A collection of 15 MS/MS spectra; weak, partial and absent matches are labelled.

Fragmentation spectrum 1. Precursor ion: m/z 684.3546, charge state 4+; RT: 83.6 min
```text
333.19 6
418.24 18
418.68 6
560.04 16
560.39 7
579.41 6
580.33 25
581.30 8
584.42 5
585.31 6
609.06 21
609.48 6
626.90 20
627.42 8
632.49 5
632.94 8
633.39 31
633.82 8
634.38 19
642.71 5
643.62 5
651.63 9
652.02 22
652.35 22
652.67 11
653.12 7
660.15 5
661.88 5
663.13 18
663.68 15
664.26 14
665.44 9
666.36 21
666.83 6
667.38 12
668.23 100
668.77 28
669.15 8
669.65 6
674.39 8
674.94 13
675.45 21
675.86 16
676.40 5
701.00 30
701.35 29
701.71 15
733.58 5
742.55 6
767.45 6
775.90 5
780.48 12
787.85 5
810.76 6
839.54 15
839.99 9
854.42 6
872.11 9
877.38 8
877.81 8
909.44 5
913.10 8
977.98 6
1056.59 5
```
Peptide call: [+304.2054]-EK[+304.2054]DRDPEAQFEM[+15.9949]PYVVR isolated at M+1
Match confidence: moderate, 65%
Lower-ranked matches: [+304.2054]-EK[+304.2054]DRDPEAQ[+0.9840]FEM[+15.9949]PYVVR (very weak, 15%)
Identified fragments, assuming the first: y5 at 633.39, b12³⁺ at 701.00, b11³⁺ at 652.35, b6²⁺ at 675.45, b5²⁺ at 626.90, b9²⁺ at 839.54, y6 at 780.48, b10²⁺ at 913.10, y8 at 1056.59, y7 at 909.44

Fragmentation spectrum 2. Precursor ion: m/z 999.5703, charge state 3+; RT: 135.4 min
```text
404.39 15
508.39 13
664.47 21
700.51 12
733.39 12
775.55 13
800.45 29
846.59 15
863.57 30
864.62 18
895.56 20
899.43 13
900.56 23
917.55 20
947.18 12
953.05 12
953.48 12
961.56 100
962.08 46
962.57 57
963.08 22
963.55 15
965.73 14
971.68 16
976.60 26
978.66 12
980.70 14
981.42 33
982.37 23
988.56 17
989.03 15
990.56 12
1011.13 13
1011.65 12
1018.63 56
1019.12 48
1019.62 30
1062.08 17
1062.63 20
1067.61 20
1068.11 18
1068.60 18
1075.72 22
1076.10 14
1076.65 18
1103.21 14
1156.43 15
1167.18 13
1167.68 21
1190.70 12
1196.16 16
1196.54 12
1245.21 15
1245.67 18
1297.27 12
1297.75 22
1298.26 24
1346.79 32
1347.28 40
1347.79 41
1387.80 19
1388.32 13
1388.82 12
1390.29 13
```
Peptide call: [+304.2054]-VISELNGK[+304.2054]N[+0.9840]IEDVIAQGVGK[+304.2054]
Match confidence: moderate, 70%
Identified fragments: b12²⁺ at 961.56, y14²⁺ at 1019.12, y6 at 863.57, y7 at 976.60, y8 at 1075.72, y4 at 664.47, b18²⁺ at 1245.67, y6 isotope at 864.62, b17²⁺ at 1196.16, b5 at 846.59, b1 at 404.39, b15²⁺ at 1103.21, y15²⁺ at 1076.10, b16²⁺ at 1167.18, b13²⁺ at 1011.13, y2 at 508.39, y5-NH3 at 775.55, y9 at 1190.70, y13²⁺ at 990.56, y19²⁺ at 1297.27, b4 at 733.39

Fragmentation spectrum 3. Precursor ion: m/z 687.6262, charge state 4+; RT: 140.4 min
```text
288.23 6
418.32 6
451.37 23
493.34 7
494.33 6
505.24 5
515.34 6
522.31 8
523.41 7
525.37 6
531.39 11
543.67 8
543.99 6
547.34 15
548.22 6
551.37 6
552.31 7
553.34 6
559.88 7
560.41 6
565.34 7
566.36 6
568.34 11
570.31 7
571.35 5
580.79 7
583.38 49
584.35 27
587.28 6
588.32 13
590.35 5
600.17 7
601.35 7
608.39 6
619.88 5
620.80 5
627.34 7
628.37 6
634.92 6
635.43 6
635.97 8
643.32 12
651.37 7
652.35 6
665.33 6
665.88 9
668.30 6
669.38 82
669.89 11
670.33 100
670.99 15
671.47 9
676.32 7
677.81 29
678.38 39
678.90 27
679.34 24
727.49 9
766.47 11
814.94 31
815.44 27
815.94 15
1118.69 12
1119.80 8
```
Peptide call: [+304.2054]-ILPVFDEPPNPTNVEESLK[+304.2054] isolated at M+1
Match confidence: very weak, 35%
Lower-ranked matches: [+304.2054]-ILPVFDEPPNPTN[+0.9840]VEESLK[+304.2054] (very weak, 20%); [+304.2054]-ILPVFDEPPN[+0.9840]PTNVEESLK[+304.2054] (very weak, 10%)
Identified fragments, assuming the first: y12²⁺ at 814.94, y1 at 451.37, y2-NH3 at 547.34, b7 at 1118.69, b2 at 531.39, y11²⁺ at 766.47, b4 at 727.49, b7 isotope at 1119.80, y3 at 651.37, b1 at 418.32, y2-NH3 isotope at 548.22

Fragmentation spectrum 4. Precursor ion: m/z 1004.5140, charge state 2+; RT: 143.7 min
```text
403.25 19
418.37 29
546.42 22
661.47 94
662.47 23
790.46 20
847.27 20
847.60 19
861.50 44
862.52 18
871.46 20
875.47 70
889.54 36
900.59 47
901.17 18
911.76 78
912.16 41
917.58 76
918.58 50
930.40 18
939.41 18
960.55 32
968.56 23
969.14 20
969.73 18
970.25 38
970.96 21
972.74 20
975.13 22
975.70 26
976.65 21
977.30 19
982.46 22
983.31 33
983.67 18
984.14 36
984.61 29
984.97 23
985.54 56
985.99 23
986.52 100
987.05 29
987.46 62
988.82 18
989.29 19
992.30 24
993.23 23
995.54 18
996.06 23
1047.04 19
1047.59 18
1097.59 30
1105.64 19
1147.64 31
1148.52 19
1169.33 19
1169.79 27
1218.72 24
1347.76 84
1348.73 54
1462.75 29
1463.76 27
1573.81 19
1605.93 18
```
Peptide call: [+304.2054]-LQN[+0.9840]EIEDLMVDVER
Match confidence: very strong, 99%
Mods: an iTRAQ 8-plex tag on the N-terminus and deamidation on N3
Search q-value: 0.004
Identified fragments: b3 at 661.47, y11 at 1347.76, y11 isotope at 1348.73, y7 at 861.50, b7 at 1147.64, y12 at 1462.75, b1 at 418.37, y12 isotope at 1463.76, y10 at 1218.72, b3 isotope at 662.47, b2 at 546.42, b4 at 790.46, y9 at 1105.64, y13-NH3 at 1573.81, y3 at 403.25, b7 isotope at 1148.52, b11 at 1605.93, y7 isotope at 862.52, prec-H2O²⁺ at 995.54

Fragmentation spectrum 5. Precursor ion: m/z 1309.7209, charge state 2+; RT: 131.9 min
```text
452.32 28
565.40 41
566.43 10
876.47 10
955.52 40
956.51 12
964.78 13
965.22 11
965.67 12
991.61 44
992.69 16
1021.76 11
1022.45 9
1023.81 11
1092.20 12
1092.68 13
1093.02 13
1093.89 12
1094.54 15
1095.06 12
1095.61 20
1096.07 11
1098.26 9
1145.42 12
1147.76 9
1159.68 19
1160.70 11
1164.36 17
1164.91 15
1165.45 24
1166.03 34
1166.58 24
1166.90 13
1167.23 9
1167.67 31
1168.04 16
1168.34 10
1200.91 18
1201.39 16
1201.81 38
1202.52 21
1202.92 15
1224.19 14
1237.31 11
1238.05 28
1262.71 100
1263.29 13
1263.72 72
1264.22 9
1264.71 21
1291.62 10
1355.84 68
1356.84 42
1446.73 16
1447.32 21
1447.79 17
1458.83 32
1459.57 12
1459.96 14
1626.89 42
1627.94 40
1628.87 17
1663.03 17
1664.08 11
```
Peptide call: [+304.2054]-FIPLSEPAPVPPIPNEQQLAR isolated at M+1
Match confidence: moderate, 65%
Lower-ranked matches: [+304.2054]-FIPLSEPAPVPPIPNEQQ[+0.9840]LAR (very weak, 5%); [+304.2054]-FIPLSEPAPVPPIPNEQ[+0.9840]QLAR (very weak, 5%)
Identified fragments, assuming the first: y11 at 1262.71, b10 at 1355.84, b6 at 991.61, b10 isotope at 1356.84, y15 at 1626.89, b2 at 565.40, y8 at 955.52, y15 isotope at 1627.94, y13 at 1458.83, b1 at 452.32, b8 at 1159.68, b13 at 1663.03, b6 isotope at 992.69, y8 isotope at 956.51, b8 isotope at 1160.70, b13 isotope at 1664.08, b2 isotope at 566.43

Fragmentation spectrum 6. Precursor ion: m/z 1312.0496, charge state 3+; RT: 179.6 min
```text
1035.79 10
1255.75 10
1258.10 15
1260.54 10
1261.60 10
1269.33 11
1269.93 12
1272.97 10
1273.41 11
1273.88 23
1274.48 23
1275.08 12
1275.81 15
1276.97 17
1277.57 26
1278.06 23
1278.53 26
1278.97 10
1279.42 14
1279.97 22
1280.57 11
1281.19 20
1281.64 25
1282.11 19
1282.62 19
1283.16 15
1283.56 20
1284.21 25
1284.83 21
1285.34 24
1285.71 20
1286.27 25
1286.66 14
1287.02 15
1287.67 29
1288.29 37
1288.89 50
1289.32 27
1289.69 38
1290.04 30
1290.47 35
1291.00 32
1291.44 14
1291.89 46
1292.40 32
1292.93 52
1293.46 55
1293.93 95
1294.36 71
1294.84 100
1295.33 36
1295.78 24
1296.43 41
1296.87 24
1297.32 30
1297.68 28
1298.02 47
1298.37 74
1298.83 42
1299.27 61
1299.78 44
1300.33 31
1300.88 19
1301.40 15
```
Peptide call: [+304.2054]-LGGGMPGLGQGPPTDAPAVDTAEQVYISSLALLK[+304.2054] isolated at M+2
Match confidence: weak, 55%
Identified fragments: y7 at 1035.79

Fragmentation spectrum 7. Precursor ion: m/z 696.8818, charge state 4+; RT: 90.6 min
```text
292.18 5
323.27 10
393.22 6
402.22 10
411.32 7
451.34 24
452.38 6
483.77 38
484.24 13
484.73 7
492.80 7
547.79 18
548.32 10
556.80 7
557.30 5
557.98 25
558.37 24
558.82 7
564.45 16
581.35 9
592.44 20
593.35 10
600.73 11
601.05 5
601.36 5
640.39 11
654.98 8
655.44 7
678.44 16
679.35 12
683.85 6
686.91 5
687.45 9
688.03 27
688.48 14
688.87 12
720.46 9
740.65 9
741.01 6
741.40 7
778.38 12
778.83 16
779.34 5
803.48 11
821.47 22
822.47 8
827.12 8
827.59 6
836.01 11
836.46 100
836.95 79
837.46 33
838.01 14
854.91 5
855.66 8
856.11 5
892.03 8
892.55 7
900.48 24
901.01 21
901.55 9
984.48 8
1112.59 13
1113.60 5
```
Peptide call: [+304.2054]-ADTQTYQPYNK[+304.2054]DWIK[+304.2054] isolated at M+1
Match confidence: strong, 85%
Mods: an iTRAQ 8-plex tag on the N-terminus, an iTRAQ 8-plex tag on K11 and an iTRAQ 8-plex tag on K15
Protein: Enhancer of rudimentary homolog (Erh, A0A8I6GLN9)
Identified fragments: y8²⁺ at 836.46, y9²⁺ at 900.48, y8³⁺ at 558.37, y1 at 451.34, b5 at 821.47, b3 at 592.44, b7-H2O²⁺ at 547.79, y2 at 564.45, b7 at 1112.59, y9³⁺ at 600.73, b5-H2O or y14³⁺ at 803.48, b3 isotope at 593.35, b4 at 720.46, b5 isotope at 822.47, b6 at 984.48, b7²⁺ at 556.80, y1 isotope at 452.38, y8-H2O²⁺ at 827.59, b9²⁺ at 686.91, b7 isotope at 1113.60

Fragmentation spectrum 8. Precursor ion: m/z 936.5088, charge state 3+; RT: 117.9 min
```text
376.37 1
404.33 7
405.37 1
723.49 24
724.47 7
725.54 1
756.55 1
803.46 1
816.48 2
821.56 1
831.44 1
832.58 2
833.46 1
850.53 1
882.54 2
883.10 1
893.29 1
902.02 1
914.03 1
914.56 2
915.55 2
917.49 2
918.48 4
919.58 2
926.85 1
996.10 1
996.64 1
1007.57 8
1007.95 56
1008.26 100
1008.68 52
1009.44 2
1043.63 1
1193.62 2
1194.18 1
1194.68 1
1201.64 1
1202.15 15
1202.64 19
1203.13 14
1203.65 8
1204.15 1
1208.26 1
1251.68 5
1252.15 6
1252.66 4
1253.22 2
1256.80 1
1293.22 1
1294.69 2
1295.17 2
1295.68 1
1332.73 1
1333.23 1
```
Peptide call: [+304.2054]-VPEEEK[+304.2054]ETNVQVLMVLGAGR isolated at M+1
Match confidence: weak, 60%
Lower-ranked matches: [+304.2054]-VPEEEK[+304.2054]ETN[+0.9840]VQVLMVLGAGR (very weak, 10%)
Identified fragments, assuming the first: y19²⁺ at 1202.64, b1 at 404.33, b1 isotope at 405.37

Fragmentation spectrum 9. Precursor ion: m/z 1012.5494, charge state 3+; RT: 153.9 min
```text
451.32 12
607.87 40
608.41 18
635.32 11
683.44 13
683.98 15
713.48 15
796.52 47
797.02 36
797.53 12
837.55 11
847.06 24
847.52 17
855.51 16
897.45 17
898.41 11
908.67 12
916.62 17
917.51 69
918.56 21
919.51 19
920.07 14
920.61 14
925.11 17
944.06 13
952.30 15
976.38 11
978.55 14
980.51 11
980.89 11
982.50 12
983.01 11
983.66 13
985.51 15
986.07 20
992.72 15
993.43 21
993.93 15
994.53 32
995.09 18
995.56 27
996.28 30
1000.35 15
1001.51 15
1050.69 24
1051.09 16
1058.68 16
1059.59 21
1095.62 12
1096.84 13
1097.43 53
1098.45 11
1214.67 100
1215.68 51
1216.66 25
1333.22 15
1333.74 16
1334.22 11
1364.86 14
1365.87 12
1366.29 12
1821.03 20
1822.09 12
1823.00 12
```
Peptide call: [+304.2054]-LLDFGSLSNLQVTQPTVGM[+15.9949]N[+0.9840]FK[+304.2054] isolated at M+1
Match confidence: weak, 50%
Lower-ranked matches: [+304.2054]-LLDFGSLSN[+0.9840]LQVTQPTVGM[+15.9949]N[+0.9840]FK[+304.2054] (very weak, 25%)
Identified fragments, assuming the first: y8 at 1214.67, y5 at 917.51, y8 isotope at 1215.68, b12²⁺ at 796.52, y8²⁺ at 607.87, b7 at 1050.69, b13²⁺ at 847.06, b17²⁺ at 1059.59, y15²⁺ at 993.43, y5 isotope at 918.56, b14 at 1821.03, y3 at 713.48, b10 at 1364.86, y1 at 451.32, b10 isotope at 1365.87, b14 isotope at 1822.09

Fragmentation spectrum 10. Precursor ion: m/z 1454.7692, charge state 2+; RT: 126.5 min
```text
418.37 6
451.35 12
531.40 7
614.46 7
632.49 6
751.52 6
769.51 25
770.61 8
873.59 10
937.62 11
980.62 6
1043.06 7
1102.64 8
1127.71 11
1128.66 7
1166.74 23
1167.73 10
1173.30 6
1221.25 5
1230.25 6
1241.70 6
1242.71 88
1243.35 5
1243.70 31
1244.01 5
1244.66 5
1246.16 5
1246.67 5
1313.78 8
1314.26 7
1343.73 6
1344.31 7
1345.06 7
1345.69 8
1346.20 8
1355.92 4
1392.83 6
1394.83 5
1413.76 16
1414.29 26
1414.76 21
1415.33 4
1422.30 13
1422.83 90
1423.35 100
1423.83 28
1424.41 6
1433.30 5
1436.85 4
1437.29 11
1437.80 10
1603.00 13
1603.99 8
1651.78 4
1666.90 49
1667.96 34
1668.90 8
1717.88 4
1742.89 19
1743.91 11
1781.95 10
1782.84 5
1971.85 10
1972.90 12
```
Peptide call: [+304.2054]-IITHPNFN[+0.9840]GNTLDNDIM[+15.9949]LIK[+304.2054]
Match confidence: strong, 90%
Lower-ranked matches: [+304.2054]-IITHPNFNGN[+0.9840]TLDNDIM[+15.9949]LIK[+304.2054] (very weak, 10%)
Mods: an iTRAQ 8-plex tag on the N-terminus, deamidation on N8, oxidation on M17 and an iTRAQ 8-plex tag on K20
Protein: Trypsin (P00761)
Identified fragments, assuming the first: b8 at 1242.71, y12 at 1666.90, y12 isotope at 1667.96, b4 at 769.51, y7 at 1166.74, b13 at 1742.89, b10 at 1413.76, b15 isotope at 1972.90, y1 at 451.35, b13 isotope at 1743.91, b7 at 1127.71, y5 at 937.62, b15 at 1971.85, y7 isotope at 1167.73, y13 at 1781.95, b4 isotope at 770.61, b3-H2O at 614.46, b16²⁺ at 1043.06, b2 at 531.40, b7 isotope at 1128.66, b4-H2O at 751.52, b18²⁺ at 1173.30, b3 at 632.49, b1 at 418.37, b6 at 980.62, y13 isotope at 1782.84, y9 at 1394.83, y19²⁺ at 1246.16

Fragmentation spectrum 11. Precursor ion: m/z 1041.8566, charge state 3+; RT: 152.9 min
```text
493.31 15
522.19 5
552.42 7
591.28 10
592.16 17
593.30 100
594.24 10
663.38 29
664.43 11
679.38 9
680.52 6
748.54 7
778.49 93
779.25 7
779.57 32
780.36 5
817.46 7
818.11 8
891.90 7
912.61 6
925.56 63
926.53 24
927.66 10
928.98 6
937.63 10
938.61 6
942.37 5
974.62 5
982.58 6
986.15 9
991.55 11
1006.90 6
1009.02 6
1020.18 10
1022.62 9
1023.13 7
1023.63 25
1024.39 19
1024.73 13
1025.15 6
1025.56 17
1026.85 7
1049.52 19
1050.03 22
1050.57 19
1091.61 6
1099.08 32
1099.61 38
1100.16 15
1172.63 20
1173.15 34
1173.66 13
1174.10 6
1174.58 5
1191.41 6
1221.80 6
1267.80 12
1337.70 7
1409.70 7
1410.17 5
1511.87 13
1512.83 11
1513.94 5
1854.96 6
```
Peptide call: [+304.2054]-N[+0.9840]M[+15.9949]IPFDQMTIDDLNEVFPETK[+304.2054] isolated at M+1
Match confidence: moderate, 65%
Lower-ranked matches: [+304.2054]-NM[+15.9949]IPFDQMTIDDLN[+0.9840]EVFPETK[+304.2054] isolated at M+1 (very weak, 20%)
Protein: ATP synthase peripheral stalk subunit d, mitochondrial (Atp5pd, P31399)
Identified fragments, assuming the first: y4 at 778.49, y5 at 925.56, b16²⁺ at 1099.61, b17²⁺ at 1173.15, b3-NH3 or y3-H2O at 663.38, y5 isotope at 926.53, b15²⁺ at 1050.03, y8 at 1267.80, b6-NH3 at 1022.62, y2 at 552.42, b18²⁺ at 1221.80

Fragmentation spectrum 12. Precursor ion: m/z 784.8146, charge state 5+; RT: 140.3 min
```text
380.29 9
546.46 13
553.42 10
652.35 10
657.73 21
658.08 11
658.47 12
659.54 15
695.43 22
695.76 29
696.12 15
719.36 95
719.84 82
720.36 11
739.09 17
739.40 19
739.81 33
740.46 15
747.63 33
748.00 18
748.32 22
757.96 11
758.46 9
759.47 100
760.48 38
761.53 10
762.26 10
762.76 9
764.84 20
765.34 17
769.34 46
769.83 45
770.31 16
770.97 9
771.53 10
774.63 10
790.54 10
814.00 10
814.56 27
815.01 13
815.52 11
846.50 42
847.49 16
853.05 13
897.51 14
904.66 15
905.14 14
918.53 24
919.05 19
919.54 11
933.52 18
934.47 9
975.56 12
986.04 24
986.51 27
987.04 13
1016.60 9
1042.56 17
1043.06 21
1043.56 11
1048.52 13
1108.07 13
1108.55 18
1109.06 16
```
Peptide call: [+304.2054]-IITHPNFN[+0.9840]GNTLDNDIMLIK[+304.2054]LSSPATLN[+0.9840]SR
Match confidence: weak, 55%
Lower-ranked matches: [+304.2054]-IITHPNFNGN[+0.9840]TLDNDIMLIK[+304.2054]LSSPATLN[+0.9840]SR (very weak, 10%); [+304.2054]-IITHPN[+0.9840]FNGNTLDNDIMLIK[+304.2054]LSSPATLN[+0.9840]SR (very weak, 10%)
Identified fragments, assuming the first: y7 at 759.47, y8 at 846.50, y7 isotope at 760.48, b12²⁺ at 814.56, b15²⁺ at 986.51, b16²⁺ at 1043.06, b17²⁺ at 1108.55, y9 at 933.52, y8 isotope at 847.49, b11²⁺ at 757.96, y7²⁺ at 380.29, y9 isotope at 934.47

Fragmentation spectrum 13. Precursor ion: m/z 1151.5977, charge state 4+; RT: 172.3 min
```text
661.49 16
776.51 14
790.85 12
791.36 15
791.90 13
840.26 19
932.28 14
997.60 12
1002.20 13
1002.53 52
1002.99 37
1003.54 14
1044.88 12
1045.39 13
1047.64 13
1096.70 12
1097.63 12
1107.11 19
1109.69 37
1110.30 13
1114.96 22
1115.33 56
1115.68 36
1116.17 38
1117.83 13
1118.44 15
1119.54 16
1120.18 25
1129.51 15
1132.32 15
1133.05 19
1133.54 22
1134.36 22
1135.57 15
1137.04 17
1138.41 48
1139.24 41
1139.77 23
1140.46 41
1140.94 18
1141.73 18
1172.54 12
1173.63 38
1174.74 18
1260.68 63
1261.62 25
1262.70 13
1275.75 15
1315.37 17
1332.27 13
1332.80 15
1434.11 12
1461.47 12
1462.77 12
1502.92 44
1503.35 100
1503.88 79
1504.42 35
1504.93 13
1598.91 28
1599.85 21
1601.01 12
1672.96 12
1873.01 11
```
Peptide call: [+304.2054]-GYEDYLQSPLQPLMDNLESQTYEVFEK[+304.2054]DPIK[+304.2054] isolated at M+1
Match confidence: weak, 55%
Lower-ranked matches: [+304.2054]-GYEDYLQSPLQPLMDN[+0.9840]LESQTYEVFEK[+304.2054]DPIK[+304.2054] (very weak, 10%); [+304.2054]-GYEDYLQSPLQ[+0.9840]PLMDNLESQTYEVFEK[+304.2054]DPIK[+304.2054] (very weak, 10%)
Identified fragments, assuming the first: b8 at 1260.68, y23³⁺ at 1115.33, y20³⁺ at 1002.53, y20²⁺ at 1502.92, b7 at 1173.63, b11 at 1598.91, b8 isotope at 1261.62, b11 isotope at 1599.85, b7 isotope at 1174.74, y3 at 661.49, y4 at 776.51, y18³⁺ or b5 at 932.28, y17²⁺ at 1332.27, y13²⁺ at 1096.70

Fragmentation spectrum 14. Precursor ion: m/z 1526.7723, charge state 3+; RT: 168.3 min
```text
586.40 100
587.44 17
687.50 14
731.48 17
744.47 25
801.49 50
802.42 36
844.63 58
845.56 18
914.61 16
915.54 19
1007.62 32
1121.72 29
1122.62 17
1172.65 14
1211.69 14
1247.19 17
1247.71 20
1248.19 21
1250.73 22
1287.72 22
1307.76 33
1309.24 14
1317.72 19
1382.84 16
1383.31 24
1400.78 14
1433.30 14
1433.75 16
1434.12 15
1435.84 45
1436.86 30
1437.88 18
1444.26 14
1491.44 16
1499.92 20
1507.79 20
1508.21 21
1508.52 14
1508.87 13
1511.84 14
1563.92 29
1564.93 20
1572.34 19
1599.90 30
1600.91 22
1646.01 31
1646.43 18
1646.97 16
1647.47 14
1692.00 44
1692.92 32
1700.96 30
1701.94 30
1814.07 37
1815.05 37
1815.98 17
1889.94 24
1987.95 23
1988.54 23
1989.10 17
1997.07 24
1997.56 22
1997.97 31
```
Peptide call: [+304.2054]-QGQIIYNWQGAQSTQDEVAASAILTAQLDEELGGTPVQSR isolated at M+1
Match confidence: very weak, 30%
Lower-ranked matches: [+304.2054]-QGQIIYNWQGAQSTQDEVAASAILTAQ[+0.9840]LDEELGGTPVQSR (very weak, 20%); [+304.2054]-QGQIIYNWQGAQSTQ[+0.9840]DEVAASAILTAQLDEELGGTPVQSR (very weak, 15%); [+304.2054]-QGQIIYNWQGAQ[+0.9840]STQDEVAASAILTAQLDEELGGTPVQSR (very weak, 10%)
Identified fragments, assuming the first: y5 at 586.40, b5 at 844.63, y8 at 801.49, b9 at 1435.84, b12 at 1692.00, y17 at 1814.07, y17 isotope at 1815.05, b8 at 1307.76, b6 at 1007.62, b12 isotope at 1692.92, b28²⁺ at 1646.01, y16 isotope at 1701.94, b9 isotope at 1436.86, y15 at 1599.90, y16 at 1700.96, b7 at 1121.72, b11 at 1563.92, y7 at 744.47, y12 at 1287.72, y15 isotope at 1600.91, y29²⁺ at 1508.21, b11 isotope at 1564.93, b5 isotope at 845.56, b4 at 731.48, b7 isotope at 1122.62, y5 isotope at 587.44, b20²⁺ at 1247.19, y9 at 914.61, b23²⁺ or y13-H2O at 1382.84, y6 at 687.50, b19²⁺ at 1211.69, y14-NH3 at 1511.84, y11 at 1172.65, y13 at 1400.78

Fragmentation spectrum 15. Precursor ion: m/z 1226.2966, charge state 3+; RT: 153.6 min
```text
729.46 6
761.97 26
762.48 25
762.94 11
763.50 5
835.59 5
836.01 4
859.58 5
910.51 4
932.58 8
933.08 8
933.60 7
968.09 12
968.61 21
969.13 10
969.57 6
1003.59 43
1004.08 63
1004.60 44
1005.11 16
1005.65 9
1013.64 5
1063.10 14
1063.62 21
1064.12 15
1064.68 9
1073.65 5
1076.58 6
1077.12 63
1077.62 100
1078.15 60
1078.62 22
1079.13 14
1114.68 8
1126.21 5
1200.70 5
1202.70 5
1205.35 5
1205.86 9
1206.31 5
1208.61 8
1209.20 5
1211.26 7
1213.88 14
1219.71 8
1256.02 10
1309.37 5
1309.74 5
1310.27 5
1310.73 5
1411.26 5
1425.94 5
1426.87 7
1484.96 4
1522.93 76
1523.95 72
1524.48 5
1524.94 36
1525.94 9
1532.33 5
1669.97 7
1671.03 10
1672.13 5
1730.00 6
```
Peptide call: [+304.2054]-FSK[+304.2054]EEIDQ[+0.9840]MFAAFPPDVTGNLDYK[+304.2054] isolated at M+1
Match confidence: moderate, 80%
Identified fragments: b13²⁺ at 1077.62, y11 at 1522.93, y11 isotope at 1523.95, b12²⁺ at 1004.08, y11²⁺ at 761.97, b11²⁺ at 968.61, y8 at 1213.88, b10²⁺ at 933.08, y7 at 1114.68, y12 at 1669.97, b9²⁺ at 859.58, y10 at 1425.94, y12²⁺ at 835.59, b14²⁺ at 1126.21, y6 at 1013.64

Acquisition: Taxon: Rattus norvegicus. Recorded for this sample: strain: Sprague Dawley; material: primary neonatal cardiomyocytes; treatment: anti-Flag immunoprecipitation; medium: DMEM/F12 with 10% fetal bovine serum; mixed conditions: 3 Flag-MEF2A transfected and 3 non-transfected control IPs. The digesting enzyme was trypsin. The peptide ions were fragmented by CID; the mass spectrometer was Orbitrap Fusion. Fragment masses are of low resolution, good to about 0.5 m/z.